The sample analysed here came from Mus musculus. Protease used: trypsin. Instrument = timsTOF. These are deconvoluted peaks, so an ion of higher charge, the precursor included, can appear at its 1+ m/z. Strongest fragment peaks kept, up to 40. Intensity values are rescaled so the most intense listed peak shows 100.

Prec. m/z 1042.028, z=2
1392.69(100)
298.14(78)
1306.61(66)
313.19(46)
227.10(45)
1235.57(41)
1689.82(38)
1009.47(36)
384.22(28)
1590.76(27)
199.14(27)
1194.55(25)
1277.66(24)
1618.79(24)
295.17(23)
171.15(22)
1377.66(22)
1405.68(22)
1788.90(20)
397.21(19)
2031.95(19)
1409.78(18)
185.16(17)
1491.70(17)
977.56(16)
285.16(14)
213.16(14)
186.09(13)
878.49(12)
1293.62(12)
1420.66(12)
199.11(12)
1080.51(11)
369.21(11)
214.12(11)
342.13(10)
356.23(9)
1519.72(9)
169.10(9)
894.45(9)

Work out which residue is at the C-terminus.
Y (tyrosine).

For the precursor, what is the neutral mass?
Take the m/z, subtract 1.00728, multiply what remains by 2, and you get 2082.041 Da.

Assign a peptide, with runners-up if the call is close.
VVNAPIFHVNADDPEAVIY - confident, 99%

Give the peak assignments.
y2 = 295.17, b2 = 199.14, b3 = 313.19, b4 = 384.22, b8 = 878.49, b9 = 977.56, b12 = 1277.66, b13 = 1392.69, b15 = 1618.79, b16 = 1689.82, b17 = 1788.90, a2 = 171.15, a4 = 356.23, int. VNA = 285.16, int. PEA = 298.14, int. DPE = 342.13, int. PEAV = 397.21

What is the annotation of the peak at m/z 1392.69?
At m/z 1392.69: b13, corresponding to the first 13 residues (VVNAPIFHVNADD), charge 1+.

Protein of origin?
2-oxoglutarate dehydrogenase-like, mitochondrial (Ogdhl, E9Q7L0), residues 473 to 491.